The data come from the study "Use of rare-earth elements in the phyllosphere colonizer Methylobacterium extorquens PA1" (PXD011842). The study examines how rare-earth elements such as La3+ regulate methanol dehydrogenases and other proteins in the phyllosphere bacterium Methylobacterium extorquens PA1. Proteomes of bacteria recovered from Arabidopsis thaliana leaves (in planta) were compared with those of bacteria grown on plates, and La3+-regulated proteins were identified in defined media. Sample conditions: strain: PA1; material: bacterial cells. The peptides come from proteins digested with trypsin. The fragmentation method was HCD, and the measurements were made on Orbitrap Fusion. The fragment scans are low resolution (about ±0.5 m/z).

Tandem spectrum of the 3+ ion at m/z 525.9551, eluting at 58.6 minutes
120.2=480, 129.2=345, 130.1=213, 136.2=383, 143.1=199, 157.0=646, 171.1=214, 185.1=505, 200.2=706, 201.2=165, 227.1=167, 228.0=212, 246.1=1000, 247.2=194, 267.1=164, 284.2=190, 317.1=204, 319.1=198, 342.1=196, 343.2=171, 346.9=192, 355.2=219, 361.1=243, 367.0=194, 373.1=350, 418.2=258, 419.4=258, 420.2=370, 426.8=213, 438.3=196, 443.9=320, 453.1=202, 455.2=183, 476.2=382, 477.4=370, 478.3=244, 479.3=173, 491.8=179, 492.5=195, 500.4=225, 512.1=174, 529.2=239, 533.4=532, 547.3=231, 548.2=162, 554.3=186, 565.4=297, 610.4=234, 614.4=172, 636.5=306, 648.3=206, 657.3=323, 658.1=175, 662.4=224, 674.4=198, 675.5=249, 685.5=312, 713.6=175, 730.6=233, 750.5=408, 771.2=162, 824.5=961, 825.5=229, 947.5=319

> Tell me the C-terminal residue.
K, lysine.

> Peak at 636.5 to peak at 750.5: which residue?
Peak-to-peak difference 114.0; matches asparagine (N), residue mass 114.0.

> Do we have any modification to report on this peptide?
None to report.

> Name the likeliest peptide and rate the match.
ALVVNSGNANAFTGLK
How sure: 99%

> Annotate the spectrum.
418.2 y4, 565.4 y5, 636.5 y6, 750.5 y7, 185.1 b2, 284.2 b3, 129.2 y1-H2O, 547.3 y5-H2O, 157.0 a2, 120.2 imm F

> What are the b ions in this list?
b2 and b3.

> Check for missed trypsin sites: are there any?
It has none.

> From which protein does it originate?
Arginine biosynthesis bifunctional protein ArgJ (argJ, A0AAX3WFL6), residues 80 to 95.

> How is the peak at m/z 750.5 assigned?
You are looking at y7 at m/z 750.5, which corresponds to the last 7 residues (NAFTGLK), charge 1+.